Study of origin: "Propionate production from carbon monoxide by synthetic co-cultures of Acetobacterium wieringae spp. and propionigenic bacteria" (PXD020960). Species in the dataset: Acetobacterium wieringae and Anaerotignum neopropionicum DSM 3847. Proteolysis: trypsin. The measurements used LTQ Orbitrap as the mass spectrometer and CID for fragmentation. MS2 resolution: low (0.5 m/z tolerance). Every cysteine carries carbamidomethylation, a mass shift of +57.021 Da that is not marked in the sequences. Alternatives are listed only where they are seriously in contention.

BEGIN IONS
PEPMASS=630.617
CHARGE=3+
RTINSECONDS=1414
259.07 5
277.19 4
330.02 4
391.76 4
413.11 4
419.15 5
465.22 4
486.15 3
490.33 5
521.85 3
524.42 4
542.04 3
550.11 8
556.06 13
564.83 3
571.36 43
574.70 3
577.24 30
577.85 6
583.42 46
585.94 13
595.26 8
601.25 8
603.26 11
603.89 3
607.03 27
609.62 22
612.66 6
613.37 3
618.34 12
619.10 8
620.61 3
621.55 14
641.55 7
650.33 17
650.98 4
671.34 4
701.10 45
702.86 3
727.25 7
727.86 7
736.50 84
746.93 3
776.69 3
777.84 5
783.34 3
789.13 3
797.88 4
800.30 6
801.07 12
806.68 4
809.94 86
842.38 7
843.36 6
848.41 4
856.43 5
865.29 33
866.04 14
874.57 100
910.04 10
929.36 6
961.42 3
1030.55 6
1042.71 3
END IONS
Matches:
* AAEM[+15.9949]ATEQLEENAAHMK (99%)
Modifications: oxidation on M4
Intensity explained: 57%
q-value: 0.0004
Species: Acetobacterium wieringae
Residues the ladder does not order: N12-A13, A14-K17
Fragment assignments:
y15++: 874.57
y14++: 809.94
y13++: 736.50
y15+++: 583.42
y12++: 701.10
y16+++: 607.03
y11++: 650.33
y10++: 585.94
y14-H2O++: 801.07
y16++: 910.04
y8+: 929.36
y7+: 800.30
b4+: 419.15
b5+: 490.33
b8+: 848.41
y6+: 671.34
y8++: 465.22
y4+: 486.15
b9+: 961.42
y9++: 521.85